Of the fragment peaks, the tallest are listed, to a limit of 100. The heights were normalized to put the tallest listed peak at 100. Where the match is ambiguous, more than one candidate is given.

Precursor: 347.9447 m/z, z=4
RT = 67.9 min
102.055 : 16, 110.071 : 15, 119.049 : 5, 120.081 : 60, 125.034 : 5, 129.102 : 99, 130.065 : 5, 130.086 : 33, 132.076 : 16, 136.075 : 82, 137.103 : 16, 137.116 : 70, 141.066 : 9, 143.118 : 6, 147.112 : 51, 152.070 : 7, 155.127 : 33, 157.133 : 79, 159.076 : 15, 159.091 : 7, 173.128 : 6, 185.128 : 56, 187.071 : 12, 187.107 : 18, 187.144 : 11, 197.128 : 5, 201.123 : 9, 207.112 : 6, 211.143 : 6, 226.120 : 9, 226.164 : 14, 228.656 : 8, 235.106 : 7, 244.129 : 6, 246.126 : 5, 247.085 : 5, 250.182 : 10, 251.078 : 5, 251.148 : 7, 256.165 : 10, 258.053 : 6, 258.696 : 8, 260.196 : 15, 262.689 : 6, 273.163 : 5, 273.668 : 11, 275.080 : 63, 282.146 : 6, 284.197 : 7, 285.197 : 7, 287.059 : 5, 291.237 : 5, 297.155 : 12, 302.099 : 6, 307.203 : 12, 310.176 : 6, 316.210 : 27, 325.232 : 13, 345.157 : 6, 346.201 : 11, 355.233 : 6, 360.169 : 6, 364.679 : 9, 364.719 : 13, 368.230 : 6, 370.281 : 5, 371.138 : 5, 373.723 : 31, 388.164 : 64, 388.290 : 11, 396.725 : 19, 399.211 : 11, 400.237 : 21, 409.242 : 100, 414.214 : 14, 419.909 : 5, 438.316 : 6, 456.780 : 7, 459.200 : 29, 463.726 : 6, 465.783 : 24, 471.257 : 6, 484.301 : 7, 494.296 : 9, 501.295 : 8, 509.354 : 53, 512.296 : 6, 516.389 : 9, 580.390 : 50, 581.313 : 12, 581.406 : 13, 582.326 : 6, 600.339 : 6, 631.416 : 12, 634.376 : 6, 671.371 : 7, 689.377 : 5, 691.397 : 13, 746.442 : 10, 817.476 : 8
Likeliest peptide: NC[Carbamidomethyl]LALADDKKLK
Match confidence: firm, 99%
Formula: C59H105N17O19S
Theoretical neutral mass: 1387.7493 Da
Matched intensity: 42%
Bond coverage: 10 of 11
Interpreted peaks:
y1-H2O 129.102
y1-NH3 130.086
y1 147.112
y5+++ 211.143
a2 247.085
y4-NH3++ 250.182
internal ALA 256.165
b2-NH3 258.053
y4++ 258.696
y2 260.196
y7+++ 273.163
b2 275.080
internal ADD 302.099
y5-H2O++ 307.203
y5++ 316.210
internal C[Carbamidomethyl]LA 345.157
a3 360.169
y6-H2O++ 364.719
y3-H2O 370.281
b3-NH3 371.138
y6++ 373.723
b3 388.164
y3 388.290
y7-H2O++ 400.237
y7++ 409.242
y8-H2O++ 456.780
b4 459.200
y8++ 465.783
y4 516.389
y5 631.416
y6 746.442
y7 817.476

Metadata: The sample originates from Homo sapiens. Protein cleavage by trypsin. Fragmentation was carried out by HCD.